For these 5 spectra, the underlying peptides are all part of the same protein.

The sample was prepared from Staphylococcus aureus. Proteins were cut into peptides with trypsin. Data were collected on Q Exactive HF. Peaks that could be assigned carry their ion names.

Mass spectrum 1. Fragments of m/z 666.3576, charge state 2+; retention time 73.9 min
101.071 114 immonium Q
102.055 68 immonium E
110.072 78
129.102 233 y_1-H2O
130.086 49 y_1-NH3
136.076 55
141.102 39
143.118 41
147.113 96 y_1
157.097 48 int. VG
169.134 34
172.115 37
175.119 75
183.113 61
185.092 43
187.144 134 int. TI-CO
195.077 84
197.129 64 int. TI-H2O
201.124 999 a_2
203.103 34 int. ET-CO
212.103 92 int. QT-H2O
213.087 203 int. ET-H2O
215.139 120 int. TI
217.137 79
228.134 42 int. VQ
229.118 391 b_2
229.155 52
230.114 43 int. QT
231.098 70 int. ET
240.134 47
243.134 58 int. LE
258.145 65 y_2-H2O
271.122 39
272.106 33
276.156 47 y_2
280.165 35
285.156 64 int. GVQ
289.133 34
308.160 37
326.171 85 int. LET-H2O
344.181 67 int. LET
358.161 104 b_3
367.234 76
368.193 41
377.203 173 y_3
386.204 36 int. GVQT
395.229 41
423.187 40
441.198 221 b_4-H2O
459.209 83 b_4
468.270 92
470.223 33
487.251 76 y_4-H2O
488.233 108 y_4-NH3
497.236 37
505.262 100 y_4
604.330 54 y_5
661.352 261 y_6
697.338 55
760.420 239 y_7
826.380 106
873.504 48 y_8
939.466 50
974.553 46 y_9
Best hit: DLETIVGVQTEK (99%)

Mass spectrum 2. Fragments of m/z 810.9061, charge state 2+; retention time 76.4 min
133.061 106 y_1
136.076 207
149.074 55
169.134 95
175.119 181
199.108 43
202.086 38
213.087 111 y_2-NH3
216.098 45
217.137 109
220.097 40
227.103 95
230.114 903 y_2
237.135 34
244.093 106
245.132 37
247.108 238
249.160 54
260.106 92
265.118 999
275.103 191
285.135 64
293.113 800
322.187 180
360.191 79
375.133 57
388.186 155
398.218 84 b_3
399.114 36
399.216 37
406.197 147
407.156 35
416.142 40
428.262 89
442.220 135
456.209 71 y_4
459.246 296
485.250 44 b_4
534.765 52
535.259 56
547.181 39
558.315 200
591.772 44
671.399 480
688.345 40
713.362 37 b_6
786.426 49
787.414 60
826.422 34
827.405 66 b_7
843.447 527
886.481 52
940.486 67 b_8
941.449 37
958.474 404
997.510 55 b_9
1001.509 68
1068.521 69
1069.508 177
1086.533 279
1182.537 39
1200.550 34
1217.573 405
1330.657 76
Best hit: FLHSLDNLGPAPEPN (99%)

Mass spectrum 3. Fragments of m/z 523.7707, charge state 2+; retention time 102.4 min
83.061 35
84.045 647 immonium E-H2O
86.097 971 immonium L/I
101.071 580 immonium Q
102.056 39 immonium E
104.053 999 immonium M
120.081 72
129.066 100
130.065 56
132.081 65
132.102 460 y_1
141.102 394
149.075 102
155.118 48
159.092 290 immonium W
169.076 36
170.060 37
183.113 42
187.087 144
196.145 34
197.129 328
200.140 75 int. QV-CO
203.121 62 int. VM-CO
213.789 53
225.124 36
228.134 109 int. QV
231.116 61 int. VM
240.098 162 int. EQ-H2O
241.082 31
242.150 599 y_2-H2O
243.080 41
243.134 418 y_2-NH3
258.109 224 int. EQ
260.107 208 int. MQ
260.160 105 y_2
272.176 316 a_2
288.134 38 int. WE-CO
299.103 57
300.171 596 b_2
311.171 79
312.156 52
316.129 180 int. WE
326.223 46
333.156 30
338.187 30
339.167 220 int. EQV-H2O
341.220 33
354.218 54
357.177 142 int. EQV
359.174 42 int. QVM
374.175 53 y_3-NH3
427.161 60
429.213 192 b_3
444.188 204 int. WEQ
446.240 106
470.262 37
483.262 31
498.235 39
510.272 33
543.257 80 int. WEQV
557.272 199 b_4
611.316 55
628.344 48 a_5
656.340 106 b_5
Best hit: LWEQVMQL (98%)

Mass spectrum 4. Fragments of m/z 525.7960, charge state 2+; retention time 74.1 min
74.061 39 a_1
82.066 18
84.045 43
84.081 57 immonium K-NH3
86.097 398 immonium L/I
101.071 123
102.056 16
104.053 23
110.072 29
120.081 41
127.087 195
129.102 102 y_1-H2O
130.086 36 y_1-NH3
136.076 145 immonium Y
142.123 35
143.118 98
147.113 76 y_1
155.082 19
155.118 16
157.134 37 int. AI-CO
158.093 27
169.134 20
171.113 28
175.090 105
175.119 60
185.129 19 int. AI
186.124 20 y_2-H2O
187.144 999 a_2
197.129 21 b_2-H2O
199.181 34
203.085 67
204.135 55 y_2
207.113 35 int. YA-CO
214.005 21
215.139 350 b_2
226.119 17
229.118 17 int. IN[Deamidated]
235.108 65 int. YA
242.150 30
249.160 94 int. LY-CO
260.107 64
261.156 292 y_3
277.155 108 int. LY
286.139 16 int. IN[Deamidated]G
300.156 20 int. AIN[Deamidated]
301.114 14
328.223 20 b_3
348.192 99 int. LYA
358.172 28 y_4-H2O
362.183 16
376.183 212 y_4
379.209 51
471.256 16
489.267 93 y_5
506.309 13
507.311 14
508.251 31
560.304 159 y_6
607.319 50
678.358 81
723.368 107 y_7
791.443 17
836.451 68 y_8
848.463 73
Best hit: TLLYAIN[Deamidated]GGK (99%)

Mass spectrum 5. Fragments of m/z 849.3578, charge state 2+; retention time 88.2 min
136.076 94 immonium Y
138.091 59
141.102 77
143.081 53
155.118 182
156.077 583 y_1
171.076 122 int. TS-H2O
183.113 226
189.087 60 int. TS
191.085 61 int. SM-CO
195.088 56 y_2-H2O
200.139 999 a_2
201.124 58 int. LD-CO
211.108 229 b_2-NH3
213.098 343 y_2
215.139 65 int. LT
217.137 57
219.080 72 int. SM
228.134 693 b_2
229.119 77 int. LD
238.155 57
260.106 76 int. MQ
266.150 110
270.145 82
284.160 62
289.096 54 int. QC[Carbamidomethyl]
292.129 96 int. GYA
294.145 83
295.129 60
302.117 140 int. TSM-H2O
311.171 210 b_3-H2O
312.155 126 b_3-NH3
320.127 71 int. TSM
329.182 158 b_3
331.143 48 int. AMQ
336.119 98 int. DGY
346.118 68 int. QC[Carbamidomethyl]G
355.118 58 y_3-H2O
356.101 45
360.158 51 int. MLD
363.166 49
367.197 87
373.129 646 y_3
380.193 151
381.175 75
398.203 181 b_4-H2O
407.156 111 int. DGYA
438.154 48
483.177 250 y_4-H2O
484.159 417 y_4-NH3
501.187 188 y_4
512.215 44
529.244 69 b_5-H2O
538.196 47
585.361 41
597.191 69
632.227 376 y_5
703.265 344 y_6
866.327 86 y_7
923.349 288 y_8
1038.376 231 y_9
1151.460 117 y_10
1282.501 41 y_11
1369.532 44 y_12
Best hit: NLTSMLDGYAMQC[Carbamidomethyl]GH (99%)

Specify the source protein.
Formate acetyltransferase (pflB, Q99WZ7).

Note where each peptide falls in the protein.
LWEQVMQL (54-61), DLETIVGVQTEK (93-104), FLHSLDNLGPAPEPN (352-366), TLLYAINGGK (436-445), NLTSMLDGYAMQCGH (679-693).

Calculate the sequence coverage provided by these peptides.
The peptides cover 60 of the 749 residues, i.e. 8%.